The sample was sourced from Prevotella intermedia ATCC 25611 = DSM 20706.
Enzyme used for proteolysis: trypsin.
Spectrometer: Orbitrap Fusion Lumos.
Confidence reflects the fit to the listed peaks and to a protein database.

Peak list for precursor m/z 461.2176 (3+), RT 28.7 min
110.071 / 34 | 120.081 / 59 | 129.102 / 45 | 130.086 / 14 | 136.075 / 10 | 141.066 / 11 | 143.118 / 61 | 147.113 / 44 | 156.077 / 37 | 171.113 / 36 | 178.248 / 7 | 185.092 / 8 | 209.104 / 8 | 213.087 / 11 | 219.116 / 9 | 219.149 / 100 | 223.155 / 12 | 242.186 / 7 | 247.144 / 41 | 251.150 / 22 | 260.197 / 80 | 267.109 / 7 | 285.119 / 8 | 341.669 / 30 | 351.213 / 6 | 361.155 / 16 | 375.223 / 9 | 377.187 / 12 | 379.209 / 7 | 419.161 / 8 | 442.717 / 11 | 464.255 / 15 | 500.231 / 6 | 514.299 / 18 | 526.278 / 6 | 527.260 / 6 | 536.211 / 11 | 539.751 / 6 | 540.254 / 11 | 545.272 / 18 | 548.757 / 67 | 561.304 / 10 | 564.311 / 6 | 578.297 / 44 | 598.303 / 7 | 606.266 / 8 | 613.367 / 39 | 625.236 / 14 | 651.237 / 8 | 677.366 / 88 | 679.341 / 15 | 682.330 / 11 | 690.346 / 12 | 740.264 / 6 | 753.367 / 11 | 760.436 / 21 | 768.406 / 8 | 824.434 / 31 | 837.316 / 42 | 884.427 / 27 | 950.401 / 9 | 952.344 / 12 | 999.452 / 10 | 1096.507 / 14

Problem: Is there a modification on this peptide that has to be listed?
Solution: No, none.

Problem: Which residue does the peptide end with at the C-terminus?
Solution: It is lysine (K).

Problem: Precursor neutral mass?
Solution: (m/z − 1.00728) × 3 = 1380.631 Da.

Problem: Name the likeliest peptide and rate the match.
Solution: VADPDGHEWDLK
How sure: near certain

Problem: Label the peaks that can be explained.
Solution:
- Imm-H, 110.071
- y(1)-H2O, 129.102
- y(1)-NH3, 130.086
- a(2), 143.118
- y(1), 147.113
- b(2), 171.113
- y(2)-H2O, 242.186
- y(2), 260.197
- y(3), 375.223
- y(7)^2+, 442.717
- y(8)^2+, 500.231
- int. PDGHE, 536.211
- y(9)-H2O^2+, 539.751
- y(9)^2+, 548.757
- y(4), 561.304
- y(10)^2+, 606.266
- y(5), 690.346
- y(7), 884.427
- y(8), 999.452
- y(9), 1096.507